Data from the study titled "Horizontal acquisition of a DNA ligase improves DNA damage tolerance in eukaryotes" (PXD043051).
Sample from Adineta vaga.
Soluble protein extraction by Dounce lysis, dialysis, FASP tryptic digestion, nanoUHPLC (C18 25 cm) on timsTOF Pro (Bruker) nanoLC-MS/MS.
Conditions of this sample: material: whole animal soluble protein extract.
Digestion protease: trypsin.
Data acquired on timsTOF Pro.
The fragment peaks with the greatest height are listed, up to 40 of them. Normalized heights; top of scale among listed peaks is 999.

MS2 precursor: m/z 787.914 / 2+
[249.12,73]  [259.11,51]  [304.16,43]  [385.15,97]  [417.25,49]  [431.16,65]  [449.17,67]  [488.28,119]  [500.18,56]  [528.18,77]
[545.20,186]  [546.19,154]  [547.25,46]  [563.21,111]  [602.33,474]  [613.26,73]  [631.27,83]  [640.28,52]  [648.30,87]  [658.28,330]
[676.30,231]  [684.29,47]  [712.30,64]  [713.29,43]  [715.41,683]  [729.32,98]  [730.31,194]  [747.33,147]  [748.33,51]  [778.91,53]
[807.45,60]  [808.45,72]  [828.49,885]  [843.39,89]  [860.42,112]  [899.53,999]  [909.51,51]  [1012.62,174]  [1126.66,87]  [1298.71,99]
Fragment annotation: y2 304.16, y3 417.25, y4 488.28, y5 602.33, y6 715.41, y7 828.49, y8 899.53, y9 1012.62, y10 1126.66, y12 1298.71, b4 449.17, b5 563.21, b6 676.30, b7 747.33, b8 860.42, b2-H2O 259.11, b4-H2O 431.16, b5-H2O 545.20, b6-H2O 658.28, b7-H2O 729.32, b8-NH3 843.39, a2 249.12, a6 648.30, prec-H2O++ 778.91
Candidate: EFGDNLALLNALER
Assignment confidence: 99%
Modifications: none; Chemical formula: C69H111N19O23; Monoisotopic mass: 1573.8100 Da; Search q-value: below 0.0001; Precursor neutral mass: 1573.813 Da